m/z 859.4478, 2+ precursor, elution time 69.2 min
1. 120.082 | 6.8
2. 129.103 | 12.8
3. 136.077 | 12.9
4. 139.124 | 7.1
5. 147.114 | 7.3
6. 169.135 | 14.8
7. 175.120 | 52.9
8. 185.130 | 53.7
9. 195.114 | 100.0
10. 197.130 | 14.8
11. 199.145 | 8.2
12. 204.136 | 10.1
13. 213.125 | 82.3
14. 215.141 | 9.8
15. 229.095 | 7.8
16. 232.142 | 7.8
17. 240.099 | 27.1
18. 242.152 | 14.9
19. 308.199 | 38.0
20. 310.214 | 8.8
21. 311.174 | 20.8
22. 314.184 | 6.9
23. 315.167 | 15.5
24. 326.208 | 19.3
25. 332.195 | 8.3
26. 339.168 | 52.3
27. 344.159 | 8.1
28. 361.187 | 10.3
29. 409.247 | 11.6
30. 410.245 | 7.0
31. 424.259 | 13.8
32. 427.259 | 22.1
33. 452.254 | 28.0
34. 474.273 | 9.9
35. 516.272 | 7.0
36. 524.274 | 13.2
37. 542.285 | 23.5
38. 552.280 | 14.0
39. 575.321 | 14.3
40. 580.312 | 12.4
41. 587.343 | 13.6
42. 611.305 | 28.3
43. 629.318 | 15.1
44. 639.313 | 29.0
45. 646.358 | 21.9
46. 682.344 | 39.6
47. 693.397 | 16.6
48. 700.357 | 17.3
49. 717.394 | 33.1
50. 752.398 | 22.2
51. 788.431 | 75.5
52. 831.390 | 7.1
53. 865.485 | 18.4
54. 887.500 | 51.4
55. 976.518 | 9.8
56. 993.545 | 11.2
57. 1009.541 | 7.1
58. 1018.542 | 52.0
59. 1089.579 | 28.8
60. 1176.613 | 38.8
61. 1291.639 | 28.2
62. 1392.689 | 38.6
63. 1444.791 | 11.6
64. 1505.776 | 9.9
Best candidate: [Delta:H(2)C(2)]-VSITDSAMVAAATLADR (0.90)
Modified residues: an acetaldehyde adduct on the N-terminus
Monoisotopic mass: 1716.8716 Da
Share of listed intensity explained: 69%
Bond coverage: 14 of 16
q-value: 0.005
Protein: ATP-dependent Clp protease ATP-binding subunit ClpC1 (clpC1, A0R574)
Protein positions: 372-388
Taxon: Mycolicibacterium smegmatis
Annotation: 175.120 y1 | 185.130 a2 | 195.114 b2-H2O | 197.130 int(IT-H2O) | 213.125 b2 | 215.141 int(IT) | 242.152 int(VAA) | 308.199 b3-H2O | 315.167 int(AAAT) | 326.208 b3 | 344.159 y3-NH3 | 361.187 y3 | 409.247 b4-H2O | 427.259 b4 | 474.273 y4 | 524.274 b5-H2O | 542.285 b5 | 575.321 y5 | 611.305 b6-H2O | 629.318 b6 | 646.358 y6 | 682.344 b7-H2O | 700.357 b7 | 717.394 y7 | 788.431 y8 | 831.390 b8 | 887.500 y9 | 1018.542 y10 | 1089.579 y11 | 1176.613 y12 | 1291.639 y13 | 1392.689 y14 | 1505.776 y15

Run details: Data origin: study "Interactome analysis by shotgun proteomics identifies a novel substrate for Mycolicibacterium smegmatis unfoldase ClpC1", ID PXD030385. In terms of species, the sample is from Mycolicibacterium smegmatis MC2 155. Interactome of the ClpC1 unfoldase in Mycolicibacterium smegmatis was profiled by co-immunoprecipitation of FLAG-tagged ClpC1 constructs and LC-MS/MS. Constructs were wild type, a Walker B trap mutant, the N-terminal domain only and the core without the N-terminal domain, with an empty-vector control, in biological triplicates. Sample details: strain: MC2155; treatment: anti-FLAG co-immunoprecipitation. The digest was prepared with trypsin. Source instrument: Q Exactive.